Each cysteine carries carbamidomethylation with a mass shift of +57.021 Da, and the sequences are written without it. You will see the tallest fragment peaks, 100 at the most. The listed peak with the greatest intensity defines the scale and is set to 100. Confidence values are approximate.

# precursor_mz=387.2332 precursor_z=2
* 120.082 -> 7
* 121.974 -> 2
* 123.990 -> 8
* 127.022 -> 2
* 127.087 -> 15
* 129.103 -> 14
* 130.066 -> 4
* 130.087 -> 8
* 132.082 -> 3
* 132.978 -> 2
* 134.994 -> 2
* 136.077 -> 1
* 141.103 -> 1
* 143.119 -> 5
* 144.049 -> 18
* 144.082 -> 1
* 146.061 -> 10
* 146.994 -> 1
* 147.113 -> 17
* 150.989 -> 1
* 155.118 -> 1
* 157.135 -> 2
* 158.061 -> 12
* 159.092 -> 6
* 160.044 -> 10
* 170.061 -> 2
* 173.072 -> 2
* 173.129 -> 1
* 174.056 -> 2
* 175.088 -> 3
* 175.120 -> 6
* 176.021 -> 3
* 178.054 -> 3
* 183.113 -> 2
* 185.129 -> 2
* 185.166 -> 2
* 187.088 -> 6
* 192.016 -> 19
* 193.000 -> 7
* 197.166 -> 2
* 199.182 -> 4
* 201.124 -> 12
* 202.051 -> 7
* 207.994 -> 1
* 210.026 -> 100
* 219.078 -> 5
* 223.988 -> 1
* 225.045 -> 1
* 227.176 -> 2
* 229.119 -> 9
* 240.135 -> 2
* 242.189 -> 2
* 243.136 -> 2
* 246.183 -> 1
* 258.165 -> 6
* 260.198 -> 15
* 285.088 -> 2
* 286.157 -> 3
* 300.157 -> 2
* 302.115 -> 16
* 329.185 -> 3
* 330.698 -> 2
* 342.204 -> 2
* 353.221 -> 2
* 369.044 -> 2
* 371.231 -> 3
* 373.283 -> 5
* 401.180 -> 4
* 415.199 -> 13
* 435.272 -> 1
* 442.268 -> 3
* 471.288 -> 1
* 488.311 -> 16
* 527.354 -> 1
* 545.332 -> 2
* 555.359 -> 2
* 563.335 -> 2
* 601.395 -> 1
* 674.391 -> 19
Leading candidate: no confident match
Precursor neutral mass: 772.452 Da

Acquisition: The material is from Arabidopsis thaliana. Conditions of this sample: strain: Col-0; genotype: wild type; material: seedlings (cotyledons); treatment: lincomycin; time: 6 days after sowing; extract: soluble protein fraction. Protease: trypsin. Instrument used: Q Exactive.